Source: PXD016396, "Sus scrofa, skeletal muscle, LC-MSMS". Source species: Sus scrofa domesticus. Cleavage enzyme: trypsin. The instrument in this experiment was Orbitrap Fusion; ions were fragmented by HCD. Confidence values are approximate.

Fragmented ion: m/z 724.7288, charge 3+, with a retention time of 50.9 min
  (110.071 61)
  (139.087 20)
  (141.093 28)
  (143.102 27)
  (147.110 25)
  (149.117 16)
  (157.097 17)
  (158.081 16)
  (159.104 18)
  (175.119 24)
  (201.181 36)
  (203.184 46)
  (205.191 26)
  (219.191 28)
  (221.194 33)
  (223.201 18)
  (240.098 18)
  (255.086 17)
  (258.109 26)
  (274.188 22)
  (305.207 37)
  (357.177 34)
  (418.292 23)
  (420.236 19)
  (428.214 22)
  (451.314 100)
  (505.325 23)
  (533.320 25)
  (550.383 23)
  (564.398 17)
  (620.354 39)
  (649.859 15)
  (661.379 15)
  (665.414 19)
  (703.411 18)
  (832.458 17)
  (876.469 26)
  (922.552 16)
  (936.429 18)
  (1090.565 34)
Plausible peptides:
  (itraq8)-LDQTGGVDFQAAN(deam)VK(itraq8) (fairly confident, 95%)
Mods: an iTRAQ 8-plex tag on the N-terminus, deamidation on N13 and an iTRAQ 8-plex tag on K15; Molecular formula: C81[13C]14H154N24[15N]2O31; Explained intensity: 33%; Cleavages seen: 8 of 14; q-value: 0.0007; Precursor neutral mass: 2171.165 Da; Order not shown by the fragments: T4-G6, V7-D8, F9-A12
Interpreted peaks: y1 (451.31), int. AAN(deam)V (357.18), b8 (1090.57), b6 (876.47), int. AAN(deam) (258.11), b2 (533.32), b1 (418.29), a2 (505.33), y2 (550.38), y3 (665.41), b3 (661.38)